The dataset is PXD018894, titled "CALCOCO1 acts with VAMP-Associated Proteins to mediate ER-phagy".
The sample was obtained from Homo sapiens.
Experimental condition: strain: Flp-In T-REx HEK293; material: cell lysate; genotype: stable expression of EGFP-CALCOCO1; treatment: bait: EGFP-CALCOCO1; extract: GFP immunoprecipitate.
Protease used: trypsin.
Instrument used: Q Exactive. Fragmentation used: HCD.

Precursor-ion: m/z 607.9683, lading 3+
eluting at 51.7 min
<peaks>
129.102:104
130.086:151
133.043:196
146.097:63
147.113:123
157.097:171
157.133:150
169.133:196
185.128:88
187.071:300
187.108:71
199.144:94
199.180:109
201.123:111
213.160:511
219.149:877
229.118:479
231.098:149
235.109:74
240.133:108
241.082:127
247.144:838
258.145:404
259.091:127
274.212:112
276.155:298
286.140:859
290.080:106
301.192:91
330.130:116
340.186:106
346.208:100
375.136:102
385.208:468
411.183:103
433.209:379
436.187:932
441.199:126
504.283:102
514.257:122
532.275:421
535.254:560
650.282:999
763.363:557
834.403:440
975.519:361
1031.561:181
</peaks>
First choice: VFVGEVVEEALDVC(cam)EK
Certainty: 99%
Modifications: carbamidomethylation on C14; Chemical formula: C80H128N18O28S; Explained intensity: 82%; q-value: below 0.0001; Species: Homo sapiens
Marked peaks:
- 650.282: y5
- 436.187: y3
- 219.149: a2
- 286.140: VGE internal
- 247.144: b2
- 535.254: y4
- 763.363: y6
- 229.118: EV internal
- 385.208: VGEV internal
- 834.403: y7
- 532.275: b5
- 258.145: y2-18
- 433.209: FVGE internal
- 187.071: GE internal
- 276.155: y2
- 133.043: C(cam) immonium
- 157.097: VG internal
- 130.086: y1-17
- 157.133: AL-28 internal
- 231.098: EE-28 internal
- 259.091: EE internal
- 241.082: EE-18 internal
- 147.113: y1
- 330.130: EEA internal
- 201.123: EV-28 internal
- 290.080: C(cam)E internal
- 129.102: y1-18
- 504.283: a5
- 346.208: b3
- 199.144: VV internal
- 185.128: AL internal